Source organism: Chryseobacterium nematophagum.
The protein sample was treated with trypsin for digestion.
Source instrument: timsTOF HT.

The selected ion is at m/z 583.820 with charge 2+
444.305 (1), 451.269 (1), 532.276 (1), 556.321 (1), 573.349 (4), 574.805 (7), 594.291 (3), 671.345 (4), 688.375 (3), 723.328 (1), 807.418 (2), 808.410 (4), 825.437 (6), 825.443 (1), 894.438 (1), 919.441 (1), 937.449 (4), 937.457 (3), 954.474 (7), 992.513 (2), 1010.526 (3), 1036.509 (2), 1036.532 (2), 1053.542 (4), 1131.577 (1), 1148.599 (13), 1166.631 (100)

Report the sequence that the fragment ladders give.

The precursor appears at m/z 583.820 with charge 2+; its neutral mass is 1165.625 Da.

Reading from the C-terminal end, the y series starts at water plus a proton (19.018):
y(n) 444.305: +425.287 = an open gap
y(n) 573.349: +129.044 = E
y(n) 688.375: +115.026 = D
y(n) 825.437: +137.062 = H
y(n) 954.474: +129.037 = E
y(n) 1053.542: +99.068 = V
From the final y ion to the full peptide (MH+): 113.09 = L/I

b ladder, read from the N-terminal end, beginning with a proton (1.007):
b(n) 594.291: +593.284 = an open gap
b(n) 723.328: +129.037 = E
b(n) 992.513: +269.185 = perhaps L/I + R (order unknown)
From: last b ion; to: whole peptide (MH+ - H2O); difference: 156.11 = R

These steps get as far as LVEHDE<gap 269.185>R, leaving the gaps open. L = Leu or Ile.

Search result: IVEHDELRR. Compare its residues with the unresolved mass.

269.185 Da is LR, whose residues add up to 269.185.
Peptide mass: 1165.620 Da (calculated).

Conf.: 99%
Peaks accounted for:
- 444.305: y3
- 573.349: y4
- 688.375: y5
- 825.437: y6
- 954.474: y7
- 1053.542: y8
- 594.291: b5
- 723.328: b6
- 992.513: b8
- 556.321: y4-NH3
- 671.345: y5-NH3
- 807.418: y6-H2O
- 808.410: y6-NH3
- 937.449: y7-NH3
- 1036.509: y8-NH3
- 574.805: precursor-H2O^2
- 1166.631: precursor